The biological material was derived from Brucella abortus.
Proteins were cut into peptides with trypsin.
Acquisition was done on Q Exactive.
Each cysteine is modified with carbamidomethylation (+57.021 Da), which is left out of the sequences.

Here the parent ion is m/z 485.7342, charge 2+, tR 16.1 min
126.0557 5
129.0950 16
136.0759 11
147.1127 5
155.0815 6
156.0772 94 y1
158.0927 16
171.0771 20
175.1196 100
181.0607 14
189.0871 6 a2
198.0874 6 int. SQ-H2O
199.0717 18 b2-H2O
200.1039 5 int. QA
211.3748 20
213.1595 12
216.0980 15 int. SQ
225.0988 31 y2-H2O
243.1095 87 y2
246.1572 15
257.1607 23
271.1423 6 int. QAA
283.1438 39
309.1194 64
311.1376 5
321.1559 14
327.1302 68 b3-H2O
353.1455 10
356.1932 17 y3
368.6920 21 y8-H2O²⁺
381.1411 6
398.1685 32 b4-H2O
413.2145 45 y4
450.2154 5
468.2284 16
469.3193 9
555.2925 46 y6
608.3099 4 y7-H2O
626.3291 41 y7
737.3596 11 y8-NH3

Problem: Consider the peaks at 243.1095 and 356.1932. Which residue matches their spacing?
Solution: Observed 113.0837, residue mass 113.0841, matched to leucine or isoleucine (L/I).

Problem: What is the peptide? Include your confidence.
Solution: ESQAAAGLSH
Probability correct: 0.99

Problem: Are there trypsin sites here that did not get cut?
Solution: Missed sites: 0.

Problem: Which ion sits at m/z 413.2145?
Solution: What appears at m/z 413.2145 is y4, namely the last 4 residues (GLSH), charge 1+.